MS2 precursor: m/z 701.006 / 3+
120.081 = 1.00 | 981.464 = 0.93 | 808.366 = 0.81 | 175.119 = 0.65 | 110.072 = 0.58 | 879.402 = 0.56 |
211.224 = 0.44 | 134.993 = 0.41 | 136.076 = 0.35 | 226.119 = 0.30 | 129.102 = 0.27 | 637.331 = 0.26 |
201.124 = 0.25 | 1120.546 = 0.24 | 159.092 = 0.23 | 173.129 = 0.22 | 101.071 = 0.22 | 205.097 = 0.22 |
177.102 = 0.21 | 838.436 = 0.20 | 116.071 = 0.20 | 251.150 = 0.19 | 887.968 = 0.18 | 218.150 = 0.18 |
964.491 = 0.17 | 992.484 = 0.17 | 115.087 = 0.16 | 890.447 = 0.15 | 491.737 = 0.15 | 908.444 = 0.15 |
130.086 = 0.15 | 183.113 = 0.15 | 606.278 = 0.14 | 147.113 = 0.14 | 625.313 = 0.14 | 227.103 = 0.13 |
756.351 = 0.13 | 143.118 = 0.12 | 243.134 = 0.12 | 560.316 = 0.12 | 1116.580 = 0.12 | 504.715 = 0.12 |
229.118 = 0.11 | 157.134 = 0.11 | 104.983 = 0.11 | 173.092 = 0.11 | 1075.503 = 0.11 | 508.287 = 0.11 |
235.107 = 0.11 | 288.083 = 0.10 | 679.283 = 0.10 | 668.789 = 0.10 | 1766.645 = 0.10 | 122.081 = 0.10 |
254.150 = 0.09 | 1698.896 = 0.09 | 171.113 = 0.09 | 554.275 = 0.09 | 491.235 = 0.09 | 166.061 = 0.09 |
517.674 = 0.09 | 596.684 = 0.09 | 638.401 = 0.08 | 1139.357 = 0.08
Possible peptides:
#1 RYEMLDAIQPQMATMFR, very strong
Modified residues: none
Monoisotopic mass: 2099.9955 Da
Matched intensity: 40%
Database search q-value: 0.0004
Protein: Uncharacterized protein YbjX (ybjX, P75829)
Location: 313-329
Peak identities: 101.07 imm(Q) | 120.08 imm(F) | 136.08 imm(Y) | 175.12 y1 | 491.24 y8++ | 554.28 y4 | 625.31 y5 | 756.35 y6 | 808.37 b6 | 879.40 b7 | 964.49 a8 | 981.46 y8 | 992.48 b8 | 1120.55 b9

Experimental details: Sample organism: Escherichia coli. E. coli K-12 lysate SEC-fractionated, crosslinked with DSS, pooled, reduced/alkylated, LysC/trypsin digested, SCX and hSAX fractionated; nano-RP C18 50 cm LC, Q Exactive HF (or Fusion Lumos), top10 stepped-HCD, precursors z=3-6. The sample: strain: K-12 BW25113; material: cell lysate (soluble high molecular weight proteome); treatment: crosslinked with disuccinimidyl suberate; extract: SEC fractions pooled, SCX and hSAX fractionation; fraction: SCX 18, hSAX 10. Protease for the digest: trypsin.